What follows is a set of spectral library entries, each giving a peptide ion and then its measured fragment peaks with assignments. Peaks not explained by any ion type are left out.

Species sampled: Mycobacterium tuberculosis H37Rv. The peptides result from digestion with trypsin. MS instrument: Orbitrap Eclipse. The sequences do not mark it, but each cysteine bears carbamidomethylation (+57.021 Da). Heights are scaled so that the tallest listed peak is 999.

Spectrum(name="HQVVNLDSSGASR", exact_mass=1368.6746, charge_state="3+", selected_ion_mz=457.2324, peakList={110.071: (238, "imm H"), 158.092: (102, "y1-17"), 175.072: (55, "int SS"), 175.118: (290, "y1"), 200.138: (113, "int QV-28"), 201.123: (61, "int LD-28"), 214.119: (52, "int VN"), 228.134: (87, "int QV"), 229.118: (73, "int LD"), 232.634: (54, "b4(2+)"), 245.124: (155, "y2-17"), 249.097: (104, "b2-17"), 262.151: (118, "y2"), 266.124: (593, "b2"), 333.188: (163, "y3"), 347.183: (265, "b3-18"), 365.193: (676, "b3"), 372.198: (70, "y4-18"), 373.185: (68, "y4-17"), 390.210: (721, "y4"), 436.266: (56, "a4"), 459.231: (53, "y5-18"), 464.262: (537, "b4"), 477.242: (579, "y5"), 546.266: (86, "y6-18"), 550.310: (58, "a5"), 564.274: (999, "y6"), 578.304: (952, "b5"), 661.290: (187, "y7-18"), 679.301: (516, "y7"), 691.386: (95, "b6"), 792.386: (61, "y8"), 806.414: (98, "b7")})
Confidence in the match: very high